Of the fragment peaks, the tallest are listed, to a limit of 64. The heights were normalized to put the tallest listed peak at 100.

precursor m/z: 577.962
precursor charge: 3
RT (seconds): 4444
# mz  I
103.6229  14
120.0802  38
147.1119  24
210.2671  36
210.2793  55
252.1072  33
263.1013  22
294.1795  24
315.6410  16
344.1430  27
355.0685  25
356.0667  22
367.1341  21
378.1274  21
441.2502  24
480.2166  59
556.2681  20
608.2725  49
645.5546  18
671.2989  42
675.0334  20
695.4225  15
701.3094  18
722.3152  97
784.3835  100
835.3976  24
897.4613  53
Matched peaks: {"120.0802": "immonium F", "147.1119": "y1", "252.1072": "b2", "263.1013": "int. DF", "294.1795": "y2", "344.1430": "int. LDD", "367.1341": "b3", "378.1274": "int. DDF", "441.2502": "y3", "480.2166": "b4", "556.2681": "y4", "608.2725": "b5", "671.2989": "y5", "722.3152": "b6", "784.3835": "y6", "835.3976": "b7", "897.4613": "y7"}
Top hit: NHDLQNLLLDDFFK [0.99]
Chemical formula: C79H118N20O24; Share of listed intensity explained: 74%; Bond coverage: 12 of 13; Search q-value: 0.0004; Protein: 6-phosphogluconate dehydrogenase, decarboxylating (LOC116298045, A0A6P8IBN0); Precursor neutral mass: 1730.864 Da; Stretches of unproven order: N1-H2

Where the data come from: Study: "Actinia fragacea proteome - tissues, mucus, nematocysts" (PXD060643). The sample material stems from Actinia fragacea. Conditions of this sample: extract: SDT buffer protein extract, trypsin digest. Cleaved with trypsin. The measurements were made on Q Exactive HF.